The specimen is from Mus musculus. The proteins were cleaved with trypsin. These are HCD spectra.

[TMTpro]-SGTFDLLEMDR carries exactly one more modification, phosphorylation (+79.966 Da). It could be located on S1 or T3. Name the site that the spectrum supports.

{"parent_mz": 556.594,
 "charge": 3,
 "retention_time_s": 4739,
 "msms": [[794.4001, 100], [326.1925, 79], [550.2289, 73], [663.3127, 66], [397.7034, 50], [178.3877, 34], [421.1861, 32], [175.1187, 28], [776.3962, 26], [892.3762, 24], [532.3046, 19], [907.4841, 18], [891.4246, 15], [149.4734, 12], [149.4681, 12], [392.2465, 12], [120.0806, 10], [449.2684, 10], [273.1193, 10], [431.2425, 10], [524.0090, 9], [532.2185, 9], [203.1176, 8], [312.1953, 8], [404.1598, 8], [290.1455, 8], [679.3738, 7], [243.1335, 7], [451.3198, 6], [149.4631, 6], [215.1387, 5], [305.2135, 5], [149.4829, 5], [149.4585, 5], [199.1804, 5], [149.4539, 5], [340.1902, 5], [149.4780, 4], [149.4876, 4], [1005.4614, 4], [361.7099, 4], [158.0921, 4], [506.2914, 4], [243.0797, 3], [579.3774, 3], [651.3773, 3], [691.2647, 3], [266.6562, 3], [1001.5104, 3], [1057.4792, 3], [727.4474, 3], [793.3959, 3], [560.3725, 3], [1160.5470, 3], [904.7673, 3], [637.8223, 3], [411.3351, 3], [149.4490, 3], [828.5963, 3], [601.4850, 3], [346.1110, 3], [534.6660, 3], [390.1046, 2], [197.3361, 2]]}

With the modification on T3 there is a fit to b(1) at 392.2465 and b(2) at 449.2684; with it on S1 there is not. The site is T3, and the peptide is written [TMTpro]-SGT[Phospho]FDLLEMDR.

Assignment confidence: confident, 98%
Peak assignments:
120.0806 imm. F
158.0921 y(1)-NH3
175.1187 y(1)
215.1387 LE-CO internal
243.1335 LE internal
273.1193 y(2)-NH3
290.1455 y(2)
305.2135 cleaved tag
392.2465 b(1)
404.1598 y(3)-NH3
421.1861 y(3)
449.2684 b(2)
532.2185 y(4)-H2O
532.3046 b(3)-H3PO4
550.2289 y(4)
663.3127 y(5)
679.3738 b(4)-H3PO4
776.3962 y(6)
794.4001 b(5)-H3PO4
891.4246 y(7)
892.3762 b(5)
907.4841 b(6)-H3PO4
1005.4614 b(6)